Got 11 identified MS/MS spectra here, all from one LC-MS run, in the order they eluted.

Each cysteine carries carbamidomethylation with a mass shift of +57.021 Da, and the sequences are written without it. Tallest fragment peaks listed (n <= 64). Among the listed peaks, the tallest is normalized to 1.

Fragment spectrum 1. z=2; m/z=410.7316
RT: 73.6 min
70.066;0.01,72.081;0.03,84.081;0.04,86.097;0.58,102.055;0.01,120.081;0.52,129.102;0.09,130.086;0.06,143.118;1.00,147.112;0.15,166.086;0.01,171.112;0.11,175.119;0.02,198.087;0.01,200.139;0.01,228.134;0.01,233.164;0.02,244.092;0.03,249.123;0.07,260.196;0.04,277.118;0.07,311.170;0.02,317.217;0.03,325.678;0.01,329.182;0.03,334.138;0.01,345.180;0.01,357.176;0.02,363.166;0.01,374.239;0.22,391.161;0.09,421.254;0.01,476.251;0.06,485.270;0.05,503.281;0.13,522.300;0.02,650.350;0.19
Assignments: {"y1": 147.112, "y2": 260.196, "y3": 317.217, "y4": 374.239, "y5": 503.281, "y6": 650.350, "y6 2+": 325.678, "b2": 171.112, "y1-H2O": 129.102, "y1-NH3": 130.086, "y5-H2O": 485.270, "a2": 143.118, "int. GGI": 228.134, "int. EGG": 244.092, "int. FE-CO": 249.123, "int. FE": 277.118, "int. FEG": 334.138, "int. EGGI": 357.176, "int. FEGG": 391.161, "immonium K-NH3": 84.081, "immonium L/I": 86.097, "immonium E": 102.055, "immonium F": 120.081}
Peptide candidates:
* GLFEGGIK: 99%
Modified residues: none
Chemical formula: C38H61N9O11
Calculated mass: 819.4491 Da
Error: -0.5 ppm
Cleavages seen: 6 of 7
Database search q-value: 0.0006
Precursor neutral mass: 819.449 Da

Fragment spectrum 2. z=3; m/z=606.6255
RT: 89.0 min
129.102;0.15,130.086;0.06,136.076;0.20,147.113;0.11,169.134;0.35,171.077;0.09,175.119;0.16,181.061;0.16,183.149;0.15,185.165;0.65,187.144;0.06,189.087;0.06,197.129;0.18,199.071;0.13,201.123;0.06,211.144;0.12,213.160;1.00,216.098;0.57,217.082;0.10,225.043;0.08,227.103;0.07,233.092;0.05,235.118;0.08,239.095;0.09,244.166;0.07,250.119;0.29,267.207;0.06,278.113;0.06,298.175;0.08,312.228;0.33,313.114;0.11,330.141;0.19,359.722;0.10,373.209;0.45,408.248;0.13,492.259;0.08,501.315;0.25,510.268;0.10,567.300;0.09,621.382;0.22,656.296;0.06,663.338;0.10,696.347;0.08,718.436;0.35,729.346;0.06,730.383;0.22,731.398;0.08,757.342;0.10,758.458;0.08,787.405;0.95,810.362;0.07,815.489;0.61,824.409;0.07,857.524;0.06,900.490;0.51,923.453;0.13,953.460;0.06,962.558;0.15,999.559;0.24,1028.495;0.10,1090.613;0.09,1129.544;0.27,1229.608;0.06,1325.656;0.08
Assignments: {"y1": 147.113, "y3": 373.209, "y4": 510.268, "y5": 696.347, "y6": 824.409, "y8": 1028.495, "y9": 1129.544, "y11": 1325.656, "y11 2+": 663.338, "b2": 216.098, "b3": 330.141, "y1-H2O": 129.102, "y1-NH3": 130.086, "y4-H2O": 492.259, "y7-H2O": 953.460, "b2-NH3": 199.071, "b3-NH3": 313.114, "int. PVT": 298.175, "immonium Y": 136.076}
Peptide candidates:
* SQNYPVTGFQWHPEK: 99%
Modified residues: none
Chemical formula: C84H116N22O24
Calculated mass: 1816.8533 Da
Error: +0.8 ppm
Cleavages seen: 10 of 14
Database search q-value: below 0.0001
Precursor neutral mass: 1816.855 Da

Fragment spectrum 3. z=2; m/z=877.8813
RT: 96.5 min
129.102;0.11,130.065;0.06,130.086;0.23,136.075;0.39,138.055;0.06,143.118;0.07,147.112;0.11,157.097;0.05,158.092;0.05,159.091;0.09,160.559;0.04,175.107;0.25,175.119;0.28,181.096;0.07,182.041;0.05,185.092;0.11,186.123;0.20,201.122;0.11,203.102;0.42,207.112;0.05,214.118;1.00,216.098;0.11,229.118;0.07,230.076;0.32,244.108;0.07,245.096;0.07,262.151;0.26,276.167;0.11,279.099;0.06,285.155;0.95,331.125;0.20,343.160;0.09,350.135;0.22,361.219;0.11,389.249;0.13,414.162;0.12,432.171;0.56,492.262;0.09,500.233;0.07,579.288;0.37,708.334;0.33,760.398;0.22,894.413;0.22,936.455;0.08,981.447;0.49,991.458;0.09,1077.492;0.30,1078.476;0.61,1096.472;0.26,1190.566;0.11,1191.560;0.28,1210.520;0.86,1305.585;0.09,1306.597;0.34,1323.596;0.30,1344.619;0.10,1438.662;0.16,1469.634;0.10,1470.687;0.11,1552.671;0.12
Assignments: {"y1": 175.119, "y2": 262.151, "y3": 361.219, "y4": 492.262, "y5": 579.288, "y6": 708.334, "y7": 894.413, "y8": 981.447, "y9": 1096.472, "y10": 1210.520, "y11": 1323.596, "y13": 1552.671, "b2": 203.102, "b4": 432.171, "y1-NH3": 158.092, "y11-H2O": 1305.585, "b2-H2O": 185.092, "b4-H2O": 414.162, "a2": 175.107, "int. DI-CO": 201.122, "int. TN": 216.098, "int. DI": 229.118, "int. ND": 230.076, "int. TND": 331.125, "int. NDI": 343.160, "immonium W": 159.091}
Peptide candidates:
* TTNDINDSWESMVSR: 90%
Modified residues: none
Chemical formula: C71H111N21O29S
Calculated mass: 1753.7577 Da
Error: -5.5 ppm
Cleavages seen: 12 of 14
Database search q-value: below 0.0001
Precursor neutral mass: 1753.748 Da

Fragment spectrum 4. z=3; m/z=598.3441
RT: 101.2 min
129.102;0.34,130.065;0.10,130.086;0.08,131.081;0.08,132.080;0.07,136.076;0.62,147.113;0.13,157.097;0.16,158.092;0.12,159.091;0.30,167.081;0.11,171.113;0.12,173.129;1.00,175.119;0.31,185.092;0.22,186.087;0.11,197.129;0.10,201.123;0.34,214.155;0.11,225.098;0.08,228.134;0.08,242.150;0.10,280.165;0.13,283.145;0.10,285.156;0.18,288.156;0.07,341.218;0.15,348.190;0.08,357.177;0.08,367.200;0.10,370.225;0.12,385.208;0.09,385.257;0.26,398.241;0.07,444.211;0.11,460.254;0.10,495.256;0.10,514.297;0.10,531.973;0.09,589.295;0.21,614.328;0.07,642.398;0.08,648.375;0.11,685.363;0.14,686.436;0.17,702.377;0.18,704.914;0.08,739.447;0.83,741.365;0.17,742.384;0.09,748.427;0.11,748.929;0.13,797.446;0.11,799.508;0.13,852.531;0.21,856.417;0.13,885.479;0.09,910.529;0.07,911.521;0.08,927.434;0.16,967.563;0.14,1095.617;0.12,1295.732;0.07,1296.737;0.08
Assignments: {"y1": 175.119, "y3": 385.257, "y4": 514.297, "y5": 642.398, "y6": 739.447, "y6 2+": 370.225, "y7": 852.531, "y8": 967.563, "y9": 1095.617, "y11": 1295.732, "y11 2+": 648.375, "y12 2+": 704.914, "y13 2+": 748.427, "b2": 201.123, "b4": 385.208, "y1-NH3": 158.092, "b3-H2O": 280.165, "b4-H2O": 367.200, "a2": 173.129, "int. PS-CO": 157.097, "int. PS-H2O": 167.081, "int. PS": 185.092, "int. VP": 197.129, "int. LQ-CO": 214.155, "int. LQ": 242.150, "int. SLS": 288.156, "int. LQD": 357.177, "int. SLQD": 444.211, "y13 2+ 13C": 748.929, "y11 13C": 1296.737}
Peptide candidates:
* TVPSLSLQDIPKEPIR: 99%
Modified residues: none
Chemical formula: C80H137N21O25
Calculated mass: 1792.0094 Da
Error: +0.6 ppm
Cleavages seen: 12 of 15
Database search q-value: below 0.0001
Precursor neutral mass: 1792.010 Da

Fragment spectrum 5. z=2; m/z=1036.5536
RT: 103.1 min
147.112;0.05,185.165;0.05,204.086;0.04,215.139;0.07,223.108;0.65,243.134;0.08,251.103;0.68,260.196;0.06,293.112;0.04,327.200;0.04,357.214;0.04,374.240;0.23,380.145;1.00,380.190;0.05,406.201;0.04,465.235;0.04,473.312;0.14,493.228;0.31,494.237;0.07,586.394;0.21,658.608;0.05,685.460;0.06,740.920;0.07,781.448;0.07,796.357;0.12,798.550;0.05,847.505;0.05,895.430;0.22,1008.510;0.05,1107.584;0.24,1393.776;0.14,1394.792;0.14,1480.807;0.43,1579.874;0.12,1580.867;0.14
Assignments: {"y1": 147.112, "y2": 260.196, "y3": 374.240, "y4": 473.312, "y5": 586.394, "y6": 685.460, "y7": 798.550, "y13": 1393.776, "y14": 1480.807, "y15": 1579.874, "b2": 251.103, "b3": 380.145, "b4": 493.228, "y3-NH3": 357.214, "y15-H2O 2+": 781.448, "a2": 223.108, "a4": 465.235, "int. EL-CO": 215.139, "int. EL": 243.134, "int. YE": 293.112, "int. LVN": 327.200, "int. ENHL": 494.237, "y15 13C": 1580.867}
Peptide candidates:
* SYELVSGGTENHLVLVNLK: 99%
Modified residues: none
Chemical formula: C92H150N24O30
Calculated mass: 2071.0950 Da
Error: -1.1 ppm
Cleavages seen: 12 of 18
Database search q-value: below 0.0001
Precursor neutral mass: 2071.093 Da

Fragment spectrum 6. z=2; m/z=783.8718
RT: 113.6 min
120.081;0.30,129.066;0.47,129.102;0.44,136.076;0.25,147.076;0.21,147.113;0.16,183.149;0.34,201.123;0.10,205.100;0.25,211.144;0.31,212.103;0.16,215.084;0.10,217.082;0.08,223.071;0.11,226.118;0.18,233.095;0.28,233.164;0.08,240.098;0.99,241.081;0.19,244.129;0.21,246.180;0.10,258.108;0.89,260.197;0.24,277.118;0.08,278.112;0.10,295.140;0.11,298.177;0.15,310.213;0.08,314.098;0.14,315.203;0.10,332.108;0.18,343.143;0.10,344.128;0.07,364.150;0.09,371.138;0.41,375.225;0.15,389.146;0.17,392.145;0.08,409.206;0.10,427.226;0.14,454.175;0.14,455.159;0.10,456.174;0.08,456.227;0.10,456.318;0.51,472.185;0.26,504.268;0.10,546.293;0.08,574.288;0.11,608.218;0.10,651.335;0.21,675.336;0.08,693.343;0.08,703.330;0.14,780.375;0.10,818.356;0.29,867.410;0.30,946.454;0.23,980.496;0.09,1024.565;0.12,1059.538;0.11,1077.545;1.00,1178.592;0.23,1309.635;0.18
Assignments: {"y2": 260.197, "y3": 375.225, "y4": 504.268, "y5": 651.335, "y6": 780.375, "y7": 867.410, "y8": 980.496, "y9": 1077.545, "y10": 1178.592, "y11": 1309.635, "b2": 258.108, "b3": 389.146, "y9-H2O": 1059.538, "b2-H2O": 240.098, "b2-NH3": 241.081, "b3-H2O": 371.138, "b4-H2O": 472.185, "int. PL-CO": 183.149, "int. LS": 201.123, "int. MT-CO": 205.100, "int. PL": 211.144, "int. MT-H2O": 215.084, "int. SE": 217.082, "int. MT": 233.095, "int. DK": 244.129, "int. EF": 277.118, "int. PLS": 298.177, "int. SEF": 364.150, "int. FED": 392.145, "int. PLSEF": 574.288, "int. PLSEFE": 703.330, "immonium F": 120.081}
Peptide candidates:
* EQMTPLSEFEDKL: 99%
Modified residues: none
Chemical formula: C68H107N15O25S
Calculated mass: 1565.7283 Da
Error: +0.5 ppm
Cleavages seen: 10 of 12
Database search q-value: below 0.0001
Precursor neutral mass: 1565.729 Da

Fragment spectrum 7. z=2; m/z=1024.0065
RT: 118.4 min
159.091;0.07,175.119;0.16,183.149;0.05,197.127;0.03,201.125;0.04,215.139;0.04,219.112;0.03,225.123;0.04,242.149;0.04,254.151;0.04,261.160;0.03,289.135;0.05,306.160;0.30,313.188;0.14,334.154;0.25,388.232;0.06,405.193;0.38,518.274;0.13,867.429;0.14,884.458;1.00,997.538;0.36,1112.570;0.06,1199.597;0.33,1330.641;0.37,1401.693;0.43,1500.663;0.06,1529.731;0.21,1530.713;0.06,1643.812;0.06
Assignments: {"y1": 175.119, "y3": 388.232, "y8": 884.458, "y9": 997.538, "y10": 1112.570, "y11": 1199.597, "y12": 1330.641, "y13": 1401.693, "y14": 1529.731, "b2": 334.154, "b3": 405.193, "b4": 518.274, "y8-NH3": 867.429, "a2": 306.160, "int. FA": 219.112, "int. LQ": 242.149, "int. ALQ": 313.188, "immonium W": 159.091}
Peptide candidates:
* WFALQAMSDIPGNVENVR: 99%
Modified residues: none
Chemical formula: C91H139N25O27S
Calculated mass: 2045.9993 Da
Error: -0.4 ppm
Cleavages seen: 11 of 17
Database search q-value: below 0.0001
Precursor neutral mass: 2045.998 Da

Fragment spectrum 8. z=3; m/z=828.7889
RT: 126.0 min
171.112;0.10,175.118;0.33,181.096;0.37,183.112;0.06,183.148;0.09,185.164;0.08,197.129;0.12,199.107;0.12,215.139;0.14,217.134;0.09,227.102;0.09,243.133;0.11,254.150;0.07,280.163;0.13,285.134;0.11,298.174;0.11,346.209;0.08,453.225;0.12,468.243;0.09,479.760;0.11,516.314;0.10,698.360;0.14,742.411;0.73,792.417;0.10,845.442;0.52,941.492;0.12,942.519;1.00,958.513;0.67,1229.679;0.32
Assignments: {"y1": 175.118, "y4": 516.314, "y6": 742.411, "y8": 942.519, "y11": 1229.679, "b2": 285.134, "b6": 698.360, "b8": 958.513, "b8 2+": 479.760, "b4-H2O": 453.225, "b8-NH3": 941.492, "int. PT-CO": 171.112, "int. PT-H2O": 181.096, "int. PT": 199.107, "int. IE-CO": 215.139, "int. PE": 227.102, "int. IE": 243.133, "int. PTV-H2O": 280.163, "int. PTV": 298.174}
Peptide candidates:
* FHSVVQFLPTVSTVLSPEVIER: 90%
Modified residues: none
Chemical formula: C115H182N28O33
Calculated mass: 2483.3424 Da
Error: +1.0 ppm
Cleavages seen: 8 of 21
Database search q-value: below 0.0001
Precursor neutral mass: 2483.345 Da

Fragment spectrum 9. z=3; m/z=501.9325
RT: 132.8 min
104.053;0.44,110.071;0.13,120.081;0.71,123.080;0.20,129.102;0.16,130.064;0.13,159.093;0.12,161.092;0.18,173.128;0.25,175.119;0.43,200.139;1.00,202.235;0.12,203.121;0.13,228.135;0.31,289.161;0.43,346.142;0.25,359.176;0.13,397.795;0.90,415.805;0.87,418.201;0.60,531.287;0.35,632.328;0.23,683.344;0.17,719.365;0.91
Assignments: {"y1": 175.119, "y2": 289.161, "y3": 418.201, "y4": 531.287, "y5": 632.328, "y6": 719.365, "b2": 228.135, "b3": 359.176, "a2": 200.139, "int. MVD": 346.142, "immonium M": 104.053}
Peptide candidates:
* NLMVDLVSTLENR: 99%
Modified residues: none
Chemical formula: C63H110N18O22S
Calculated mass: 1502.7763 Da
Error: -0.4 ppm
Cleavages seen: 8 of 12
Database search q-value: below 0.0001
Precursor neutral mass: 1502.776 Da

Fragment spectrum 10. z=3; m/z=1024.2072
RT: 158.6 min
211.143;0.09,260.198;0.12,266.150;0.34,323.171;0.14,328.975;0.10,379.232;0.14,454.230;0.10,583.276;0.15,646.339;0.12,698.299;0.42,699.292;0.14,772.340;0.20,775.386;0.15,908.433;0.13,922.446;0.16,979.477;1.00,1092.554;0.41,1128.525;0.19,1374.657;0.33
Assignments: {"y2": 260.198, "y6": 646.339, "y7": 775.386, "y8": 922.446, "y9": 979.477, "y10": 1092.554, "b12": 1374.657, "int. PL": 211.143, "int. PPA": 266.150, "int. GPPA": 323.171, "int. PPAL": 379.232, "int. PLNE": 454.230, "int. PLNEE": 583.276, "int. PLNEED": 698.299}
Peptide candidates:
* FVPLNEEDPIYGPPALLLLGFEADEALK: 90%
Modified residues: none
Chemical formula: C145H220N30O43
Calculated mass: 3069.5951 Da
Error: +1.5 ppm
Cleavages seen: 7 of 27
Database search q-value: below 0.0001
Precursor neutral mass: 3069.600 Da

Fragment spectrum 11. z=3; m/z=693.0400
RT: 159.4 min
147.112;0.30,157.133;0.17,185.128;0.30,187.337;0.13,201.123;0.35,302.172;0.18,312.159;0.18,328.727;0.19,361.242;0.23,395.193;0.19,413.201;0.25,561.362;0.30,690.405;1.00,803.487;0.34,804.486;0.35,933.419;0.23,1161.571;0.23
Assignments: {"y1": 147.112, "y3": 361.242, "y5": 561.362, "y6": 690.405, "y7": 803.487, "b2": 185.128, "b9": 933.419, "a2": 157.133, "int. SL": 201.123, "int. SLT": 302.172, "y7 13C": 804.486}
Peptide candidates:
* LATDGFQEAIDLLESLTLK: 90%
Modified residues: none
Chemical formula: C93H153N21O32
Calculated mass: 2076.0991 Da
Error: -0.4 ppm
Cleavages seen: 7 of 18
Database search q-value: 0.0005
Precursor neutral mass: 2076.098 Da

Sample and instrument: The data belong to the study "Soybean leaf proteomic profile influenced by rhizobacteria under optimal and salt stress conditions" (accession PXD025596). The sample was taken from Glycine max. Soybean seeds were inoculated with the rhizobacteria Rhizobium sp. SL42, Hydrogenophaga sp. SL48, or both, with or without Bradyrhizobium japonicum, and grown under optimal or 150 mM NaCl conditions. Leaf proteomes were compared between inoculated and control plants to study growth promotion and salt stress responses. The sample: material: leaf; setting: growth chamber, vermiculite; time: 28 days after planting. Digestion protease: trypsin. The spectra were recorded on Q Exactive HF.